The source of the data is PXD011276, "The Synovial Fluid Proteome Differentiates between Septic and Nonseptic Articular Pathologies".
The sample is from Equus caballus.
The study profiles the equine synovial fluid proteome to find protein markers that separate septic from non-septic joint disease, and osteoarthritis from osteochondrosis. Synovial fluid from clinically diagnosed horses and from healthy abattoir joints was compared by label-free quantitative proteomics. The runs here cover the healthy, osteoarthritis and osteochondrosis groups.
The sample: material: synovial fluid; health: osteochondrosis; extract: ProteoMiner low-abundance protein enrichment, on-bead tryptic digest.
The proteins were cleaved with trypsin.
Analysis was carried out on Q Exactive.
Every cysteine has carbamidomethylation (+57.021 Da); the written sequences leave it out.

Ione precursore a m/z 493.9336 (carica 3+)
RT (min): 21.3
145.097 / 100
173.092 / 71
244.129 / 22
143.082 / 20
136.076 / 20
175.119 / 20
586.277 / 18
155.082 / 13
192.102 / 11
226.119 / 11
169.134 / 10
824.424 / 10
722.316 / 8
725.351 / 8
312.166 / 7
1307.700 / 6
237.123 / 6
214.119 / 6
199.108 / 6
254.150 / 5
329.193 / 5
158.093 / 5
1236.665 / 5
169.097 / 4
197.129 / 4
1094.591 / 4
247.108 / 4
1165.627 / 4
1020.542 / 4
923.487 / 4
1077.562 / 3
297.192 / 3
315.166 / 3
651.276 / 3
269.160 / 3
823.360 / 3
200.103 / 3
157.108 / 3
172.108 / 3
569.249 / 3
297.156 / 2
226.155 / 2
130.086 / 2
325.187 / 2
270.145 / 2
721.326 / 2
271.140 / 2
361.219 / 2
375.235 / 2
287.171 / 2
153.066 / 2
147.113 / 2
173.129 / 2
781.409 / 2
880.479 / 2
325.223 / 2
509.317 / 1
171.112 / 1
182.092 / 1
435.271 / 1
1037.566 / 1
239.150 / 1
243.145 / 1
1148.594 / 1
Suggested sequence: TAAAAGPVVRPCPGR - 0.99
Elemental formula: C62H106N22O18S; Calculated monoisotopic mass: 1478.7776 Da; Precursor error: +0.9 ppm; Backbone bonds with an ion: 8 of 14; Protein match: Alpha-2-HS-glycoprotein (AHSG, A0A5F5Q0V8); Location: 343-357
Explained peaks: 143.082 = int AA, 145.097 = a2, 155.082 = b2-H2O, 157.108 = y1-H2O, 158.093 = y1-NH3, 169.134 = int PV-CO, 173.092 = b2, 175.119 = y1, 197.129 = int PV, 200.103 = int AAG, 214.119 = int AAA, 226.119 = b3-H2O, 244.129 = b3, 254.150 = int GPV, 271.140 = int AAAG, 287.171 = a4, 297.156 = b4-H2O, 312.166 = y3-NH3, 315.166 = b4, 325.187 = int AGPV, 329.193 = y3, 569.249 = y5-NH3, 586.277 = y5, 725.351 = y6-NH3, 824.424 = y7-NH3, 923.487 = y8-NH3, 1020.542 = y9-NH3, 1037.566 = y9, 1077.562 = y10-NH3, 1094.591 = y10, 1148.594 = y11-NH3, 1165.627 = y11, 1236.665 = y12, 1307.700 = y13